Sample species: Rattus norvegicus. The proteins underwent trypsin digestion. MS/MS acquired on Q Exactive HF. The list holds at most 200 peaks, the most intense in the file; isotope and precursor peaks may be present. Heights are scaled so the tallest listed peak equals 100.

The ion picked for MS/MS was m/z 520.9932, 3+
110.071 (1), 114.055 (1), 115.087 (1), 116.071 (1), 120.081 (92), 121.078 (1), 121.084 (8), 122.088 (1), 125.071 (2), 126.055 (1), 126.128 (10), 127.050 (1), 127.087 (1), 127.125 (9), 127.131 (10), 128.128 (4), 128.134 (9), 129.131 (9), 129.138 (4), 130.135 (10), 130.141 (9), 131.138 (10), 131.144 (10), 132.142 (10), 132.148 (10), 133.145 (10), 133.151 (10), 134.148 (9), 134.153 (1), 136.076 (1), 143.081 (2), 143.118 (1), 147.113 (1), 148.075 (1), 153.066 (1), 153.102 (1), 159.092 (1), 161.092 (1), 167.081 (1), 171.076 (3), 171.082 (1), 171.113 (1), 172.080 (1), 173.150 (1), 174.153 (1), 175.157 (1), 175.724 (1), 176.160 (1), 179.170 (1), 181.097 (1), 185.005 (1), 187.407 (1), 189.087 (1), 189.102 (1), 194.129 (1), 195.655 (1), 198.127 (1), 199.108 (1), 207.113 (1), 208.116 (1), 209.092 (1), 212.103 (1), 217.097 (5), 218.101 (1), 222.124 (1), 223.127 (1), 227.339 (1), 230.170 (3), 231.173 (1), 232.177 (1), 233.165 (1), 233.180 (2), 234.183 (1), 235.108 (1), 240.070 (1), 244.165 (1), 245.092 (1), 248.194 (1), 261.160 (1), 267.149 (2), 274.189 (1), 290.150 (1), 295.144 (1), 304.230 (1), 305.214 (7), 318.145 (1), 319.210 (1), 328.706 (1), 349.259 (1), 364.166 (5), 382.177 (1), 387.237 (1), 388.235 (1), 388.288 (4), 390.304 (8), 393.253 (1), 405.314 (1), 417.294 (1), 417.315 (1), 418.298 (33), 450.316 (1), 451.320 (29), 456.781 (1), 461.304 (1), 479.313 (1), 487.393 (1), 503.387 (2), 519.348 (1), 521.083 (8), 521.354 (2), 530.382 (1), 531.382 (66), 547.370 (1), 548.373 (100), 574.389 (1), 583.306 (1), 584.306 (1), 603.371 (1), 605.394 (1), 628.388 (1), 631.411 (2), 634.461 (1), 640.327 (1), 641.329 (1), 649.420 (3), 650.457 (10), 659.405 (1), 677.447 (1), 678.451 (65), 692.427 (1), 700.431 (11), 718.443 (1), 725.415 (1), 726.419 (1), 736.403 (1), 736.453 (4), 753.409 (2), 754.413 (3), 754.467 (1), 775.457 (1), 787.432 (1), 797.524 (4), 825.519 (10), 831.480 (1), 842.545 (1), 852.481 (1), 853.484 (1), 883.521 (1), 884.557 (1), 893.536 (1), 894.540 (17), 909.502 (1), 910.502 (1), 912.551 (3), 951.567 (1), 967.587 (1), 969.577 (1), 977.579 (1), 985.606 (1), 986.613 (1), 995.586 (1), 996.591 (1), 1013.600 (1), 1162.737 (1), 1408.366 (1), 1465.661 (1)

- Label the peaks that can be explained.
  120.081 (imm F), 121.084 (imm F M+1), 122.088 (imm F M+2), 126.128 (reporter), 127.125 (reporter), 127.131 (reporter), 128.128 (reporter), 128.134 (reporter), 129.131 (reporter), 129.138 (reporter), 130.135 (reporter), 130.141 (reporter), 131.138 (reporter), 131.144 (reporter), 132.142 (reporter), 132.148 (reporter), 133.145 (reporter), 133.151 (reporter), 134.148 (reporter), 134.153 (reporter), 161.092 (internal ST-CO), 171.076 (internal ST-H2O), 171.113 (internal TP-CO), 172.080 (internal ST-H2O M+1), 181.097 (internal TP-H2O), 189.087 (internal ST), 199.108 (internal TP), 207.113 (internal FS-CO), 208.116 (internal FS-CO M+1), 217.097 (internal FS-H2O), 218.101 (internal FS-H2O M+1), 233.165 (internal LF-CO), 235.108 (internal FS), 261.160 (internal LF), 267.149 (internal FF-CO), 295.144 (internal FF), 305.214 (tag ion), 364.166 (internal FFS-H2O), 382.177 (internal FFS), 390.304 (a1), 418.298 (b1), 451.320 (y1), 503.387 (a2), 531.382 (b2), 548.373 (y2), 631.411 (y3-H2O), 649.420 (y3), 650.457 (a3), 678.451 (b3), 718.443 (y4-H2O), 736.453 (y4), 797.524 (a4), 825.519 (b4), 883.521 (y5), 884.557 (a5), 894.540 (b5-H2O), 912.551 (b5), 985.606 (a6), 995.586 (b6-H2O), 996.591 (b6-H2O M+1), 1013.600 (b6)

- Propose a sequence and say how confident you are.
  (tmtpro)-ILFFSTPK(tmtpro)
Chance of being right: 0.99
Close rivals: none